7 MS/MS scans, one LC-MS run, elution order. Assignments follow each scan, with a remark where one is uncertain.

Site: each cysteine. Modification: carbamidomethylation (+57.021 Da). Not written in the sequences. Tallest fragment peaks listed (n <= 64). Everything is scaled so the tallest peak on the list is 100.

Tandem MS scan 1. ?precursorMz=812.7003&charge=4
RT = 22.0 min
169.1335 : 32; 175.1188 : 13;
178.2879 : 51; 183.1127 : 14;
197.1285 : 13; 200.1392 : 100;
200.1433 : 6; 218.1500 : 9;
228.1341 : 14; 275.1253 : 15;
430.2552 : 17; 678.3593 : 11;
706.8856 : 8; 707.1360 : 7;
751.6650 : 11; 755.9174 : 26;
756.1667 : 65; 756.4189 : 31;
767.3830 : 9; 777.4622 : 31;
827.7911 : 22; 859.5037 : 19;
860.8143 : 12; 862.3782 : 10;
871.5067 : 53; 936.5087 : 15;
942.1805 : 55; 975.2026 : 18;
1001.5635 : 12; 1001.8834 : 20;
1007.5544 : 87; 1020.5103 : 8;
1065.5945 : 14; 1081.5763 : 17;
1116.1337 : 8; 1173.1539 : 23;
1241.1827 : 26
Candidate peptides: no confident match

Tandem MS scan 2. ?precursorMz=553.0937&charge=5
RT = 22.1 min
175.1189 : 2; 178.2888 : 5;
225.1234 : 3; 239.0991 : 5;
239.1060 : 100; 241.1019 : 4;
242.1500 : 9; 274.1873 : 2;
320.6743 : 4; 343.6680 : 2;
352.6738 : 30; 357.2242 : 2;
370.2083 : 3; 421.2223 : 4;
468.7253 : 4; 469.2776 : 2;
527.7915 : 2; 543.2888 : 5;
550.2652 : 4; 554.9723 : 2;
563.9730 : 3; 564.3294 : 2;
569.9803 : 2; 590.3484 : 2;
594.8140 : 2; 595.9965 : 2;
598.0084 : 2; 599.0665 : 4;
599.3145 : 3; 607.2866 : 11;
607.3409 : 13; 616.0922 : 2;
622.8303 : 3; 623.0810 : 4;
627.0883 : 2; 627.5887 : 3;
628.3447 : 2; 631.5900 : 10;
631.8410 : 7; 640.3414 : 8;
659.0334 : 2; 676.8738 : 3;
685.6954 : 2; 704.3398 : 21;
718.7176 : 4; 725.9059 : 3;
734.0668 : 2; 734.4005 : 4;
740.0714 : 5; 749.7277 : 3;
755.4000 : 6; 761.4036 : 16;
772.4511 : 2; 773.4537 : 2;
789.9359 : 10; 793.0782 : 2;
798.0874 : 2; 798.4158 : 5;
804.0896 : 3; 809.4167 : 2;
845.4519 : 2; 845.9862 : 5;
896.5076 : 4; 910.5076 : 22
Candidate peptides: no peptide assigned

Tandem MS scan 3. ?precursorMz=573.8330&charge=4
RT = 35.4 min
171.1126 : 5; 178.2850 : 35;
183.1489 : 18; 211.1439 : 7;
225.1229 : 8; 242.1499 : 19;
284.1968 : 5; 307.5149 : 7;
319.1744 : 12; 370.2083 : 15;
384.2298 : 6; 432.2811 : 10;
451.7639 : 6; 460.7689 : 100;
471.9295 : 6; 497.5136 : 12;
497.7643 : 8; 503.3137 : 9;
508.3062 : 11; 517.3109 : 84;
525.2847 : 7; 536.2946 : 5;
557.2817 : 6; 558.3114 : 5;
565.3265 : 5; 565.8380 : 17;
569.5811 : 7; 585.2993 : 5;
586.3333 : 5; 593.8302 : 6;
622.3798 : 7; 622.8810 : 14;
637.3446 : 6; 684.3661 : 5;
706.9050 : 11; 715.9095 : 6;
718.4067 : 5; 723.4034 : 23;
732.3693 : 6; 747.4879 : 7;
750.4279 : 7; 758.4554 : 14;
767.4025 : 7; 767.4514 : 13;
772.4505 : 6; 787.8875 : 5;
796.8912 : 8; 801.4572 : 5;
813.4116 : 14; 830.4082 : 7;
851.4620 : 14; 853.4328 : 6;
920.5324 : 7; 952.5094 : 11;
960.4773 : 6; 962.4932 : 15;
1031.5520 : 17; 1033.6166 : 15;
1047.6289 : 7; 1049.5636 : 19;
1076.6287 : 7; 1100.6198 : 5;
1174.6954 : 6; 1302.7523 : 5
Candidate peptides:
  RELHTIK(ac)LPLPTQYQTAIK, 99%
Fragment ions: 183.1489 internal LP-CO, 211.1439 internal LP, 284.1968 internal IK(ac), 307.5149 b7+++, 319.1744 b5++, 432.2811 y4, 451.7639 b7-H2O++, 460.7689 b7++, 508.3062 b8-H2O++, 517.3109 b8++, 525.2847 y9++, 536.2946 b4, 565.8380 b9++, 569.5811 precursor-NH3++++, 622.3798 b10++, 637.3446 b5, 723.4034 y6, 750.4279 b6, 851.4620 y7, 920.5324 b7, 952.5094 y8, 1031.5520 y9-H2O, 1033.6166 b8, 1049.5636 y9

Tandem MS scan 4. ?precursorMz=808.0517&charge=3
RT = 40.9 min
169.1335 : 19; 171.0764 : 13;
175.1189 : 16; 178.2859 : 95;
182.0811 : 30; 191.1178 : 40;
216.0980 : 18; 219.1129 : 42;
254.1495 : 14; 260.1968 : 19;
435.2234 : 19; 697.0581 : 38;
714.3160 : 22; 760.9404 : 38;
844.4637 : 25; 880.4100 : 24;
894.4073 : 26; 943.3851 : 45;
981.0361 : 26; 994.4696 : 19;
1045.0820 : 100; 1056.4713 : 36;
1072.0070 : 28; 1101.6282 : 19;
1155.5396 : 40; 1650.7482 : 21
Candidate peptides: not identified

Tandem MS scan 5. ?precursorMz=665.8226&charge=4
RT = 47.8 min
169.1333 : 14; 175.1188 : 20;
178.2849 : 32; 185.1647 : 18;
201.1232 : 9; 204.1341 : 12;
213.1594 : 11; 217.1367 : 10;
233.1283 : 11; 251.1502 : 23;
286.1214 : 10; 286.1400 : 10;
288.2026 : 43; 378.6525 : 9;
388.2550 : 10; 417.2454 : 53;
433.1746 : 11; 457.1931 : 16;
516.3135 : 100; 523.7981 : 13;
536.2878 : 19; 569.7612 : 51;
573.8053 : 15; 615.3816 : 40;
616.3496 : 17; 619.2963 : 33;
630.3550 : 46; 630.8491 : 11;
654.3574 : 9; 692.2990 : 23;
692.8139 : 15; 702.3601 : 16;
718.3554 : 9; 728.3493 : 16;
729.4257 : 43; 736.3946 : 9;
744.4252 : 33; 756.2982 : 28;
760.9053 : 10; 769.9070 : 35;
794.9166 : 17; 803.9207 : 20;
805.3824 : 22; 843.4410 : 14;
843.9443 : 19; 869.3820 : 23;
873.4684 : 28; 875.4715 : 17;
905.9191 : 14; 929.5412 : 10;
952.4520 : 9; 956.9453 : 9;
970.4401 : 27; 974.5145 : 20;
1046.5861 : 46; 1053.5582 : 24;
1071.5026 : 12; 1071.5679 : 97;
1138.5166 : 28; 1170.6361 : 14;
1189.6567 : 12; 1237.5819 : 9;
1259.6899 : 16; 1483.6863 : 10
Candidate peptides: not identified

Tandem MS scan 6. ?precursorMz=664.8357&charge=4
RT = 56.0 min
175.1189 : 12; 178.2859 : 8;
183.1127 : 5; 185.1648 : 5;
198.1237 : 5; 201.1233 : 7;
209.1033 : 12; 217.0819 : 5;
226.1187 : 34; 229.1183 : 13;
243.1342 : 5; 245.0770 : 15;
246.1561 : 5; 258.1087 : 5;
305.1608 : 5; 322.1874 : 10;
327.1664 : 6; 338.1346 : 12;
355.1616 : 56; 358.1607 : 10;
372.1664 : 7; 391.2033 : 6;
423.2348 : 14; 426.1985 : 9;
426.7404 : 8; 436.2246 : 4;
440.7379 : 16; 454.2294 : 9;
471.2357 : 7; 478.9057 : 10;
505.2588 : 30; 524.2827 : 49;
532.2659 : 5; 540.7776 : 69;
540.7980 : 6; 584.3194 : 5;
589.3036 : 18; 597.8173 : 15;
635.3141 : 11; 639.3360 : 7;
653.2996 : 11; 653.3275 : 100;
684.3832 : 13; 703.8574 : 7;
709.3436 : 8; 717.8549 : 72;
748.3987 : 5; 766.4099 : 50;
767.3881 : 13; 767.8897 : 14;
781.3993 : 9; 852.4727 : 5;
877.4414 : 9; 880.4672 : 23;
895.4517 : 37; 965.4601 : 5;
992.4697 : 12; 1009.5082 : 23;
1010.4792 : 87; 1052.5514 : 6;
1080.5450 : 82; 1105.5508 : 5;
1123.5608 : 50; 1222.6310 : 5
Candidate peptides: unknown

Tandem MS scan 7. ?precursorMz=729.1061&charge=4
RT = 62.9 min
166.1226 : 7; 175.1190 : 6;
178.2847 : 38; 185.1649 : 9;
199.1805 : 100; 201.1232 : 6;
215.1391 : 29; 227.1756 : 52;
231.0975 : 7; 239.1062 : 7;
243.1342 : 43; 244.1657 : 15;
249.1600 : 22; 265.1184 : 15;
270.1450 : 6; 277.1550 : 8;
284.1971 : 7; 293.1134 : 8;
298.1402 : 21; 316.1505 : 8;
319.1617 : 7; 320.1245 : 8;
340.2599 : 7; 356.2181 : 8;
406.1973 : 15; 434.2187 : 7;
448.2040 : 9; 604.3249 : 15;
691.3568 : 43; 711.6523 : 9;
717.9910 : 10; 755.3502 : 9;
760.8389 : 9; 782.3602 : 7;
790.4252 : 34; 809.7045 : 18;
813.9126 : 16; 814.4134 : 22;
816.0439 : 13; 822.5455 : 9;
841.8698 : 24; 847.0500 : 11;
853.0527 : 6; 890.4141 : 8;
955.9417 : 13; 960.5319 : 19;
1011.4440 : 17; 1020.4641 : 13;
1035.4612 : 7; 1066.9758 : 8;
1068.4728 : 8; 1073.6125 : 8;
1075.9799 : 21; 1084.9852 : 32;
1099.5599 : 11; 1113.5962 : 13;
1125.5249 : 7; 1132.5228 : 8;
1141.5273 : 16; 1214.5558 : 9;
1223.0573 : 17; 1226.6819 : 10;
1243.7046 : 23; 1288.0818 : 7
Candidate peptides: no peptide assigned

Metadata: Sample organism: Escherichia coli. The study develops and validates false-discovery-rate estimation for protein-protein interactions identified by crosslinking mass spectrometry in E. coli. In this dataset, complexes affinity-purified from E. coli K12 strains with endogenously SPA-tagged RpoB, NusG or YacL were crosslinked with the photoactivatable crosslinker sulfo-SDA. Crosslinked peptides were separated by size exclusion and acquired per fraction in duplicate injections to map the binding site of YacL on RNA polymerase. Anti-FLAG pulldown with TEV elution; sulfo-SDA crosslinking (50-1000 µM) with UV stimulation at 365 nm; LysC/trypsin digestion; Superdex peptide SEC fractionation; nanoLC on 50 cm EASY-Spray C18; Orbitrap Fusion Lumos DDA with HCD; xiSEARCH. Experimental condition: run type: fraction series; strain: K12; material: affinity pull-down eluate from cell lysate; genotype: SPA-tagged nusG; treatment: anti-FLAG pull-down, bait NusG; extract: sulfo-SDA crosslinked tryptic peptides, peptide size exclusion fraction; fraction: SEC fraction 07. The proteins had been digested by trypsin. MS instrument: Orbitrap Fusion Lumos.